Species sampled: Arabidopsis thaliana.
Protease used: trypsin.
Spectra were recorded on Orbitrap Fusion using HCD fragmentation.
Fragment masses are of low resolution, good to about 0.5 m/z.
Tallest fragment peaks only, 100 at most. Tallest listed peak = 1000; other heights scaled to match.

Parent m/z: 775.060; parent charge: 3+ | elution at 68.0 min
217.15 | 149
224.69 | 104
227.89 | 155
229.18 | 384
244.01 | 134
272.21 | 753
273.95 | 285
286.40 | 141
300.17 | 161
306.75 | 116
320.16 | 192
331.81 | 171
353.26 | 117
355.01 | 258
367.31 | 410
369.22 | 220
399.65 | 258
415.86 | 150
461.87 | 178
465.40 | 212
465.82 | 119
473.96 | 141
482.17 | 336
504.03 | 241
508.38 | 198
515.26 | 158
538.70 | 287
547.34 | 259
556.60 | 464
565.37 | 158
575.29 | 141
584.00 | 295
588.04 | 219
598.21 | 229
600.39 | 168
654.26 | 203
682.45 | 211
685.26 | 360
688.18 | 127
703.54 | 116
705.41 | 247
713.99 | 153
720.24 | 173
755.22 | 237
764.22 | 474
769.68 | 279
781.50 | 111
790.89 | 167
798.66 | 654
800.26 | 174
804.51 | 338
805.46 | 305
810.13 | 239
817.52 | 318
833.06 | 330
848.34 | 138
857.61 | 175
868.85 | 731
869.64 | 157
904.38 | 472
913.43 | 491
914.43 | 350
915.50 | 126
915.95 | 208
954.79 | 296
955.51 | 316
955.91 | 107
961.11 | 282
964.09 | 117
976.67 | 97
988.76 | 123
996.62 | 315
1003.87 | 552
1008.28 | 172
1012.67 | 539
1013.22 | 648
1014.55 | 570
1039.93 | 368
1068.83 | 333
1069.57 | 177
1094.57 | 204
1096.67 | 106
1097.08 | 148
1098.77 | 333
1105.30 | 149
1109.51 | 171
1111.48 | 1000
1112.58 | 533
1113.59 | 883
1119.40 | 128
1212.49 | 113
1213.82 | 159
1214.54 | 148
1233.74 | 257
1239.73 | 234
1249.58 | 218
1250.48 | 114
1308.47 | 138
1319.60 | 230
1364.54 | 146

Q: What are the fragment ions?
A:
272.21: a2
300.17: b2
556.60: y10++
705.41: y6
804.51: y7
810.13: b14++
868.85: y15++
904.38: y16++
1012.67: y18++
1014.55: y9
1068.83: y19++
1111.48: y10
1112.58: y10 iso1
1212.49: b10

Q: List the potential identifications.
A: WLDTAARPWDPPLVQDGMVR [99%]

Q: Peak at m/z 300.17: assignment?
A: The signal at m/z 300.17 is annotated b2: the first 2 residues (WL), charge 1+.

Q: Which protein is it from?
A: Phosphoglycerate mutase family protein (At3g60440, F4JBU0), residues 54 to 73 (shared; other genes: 5).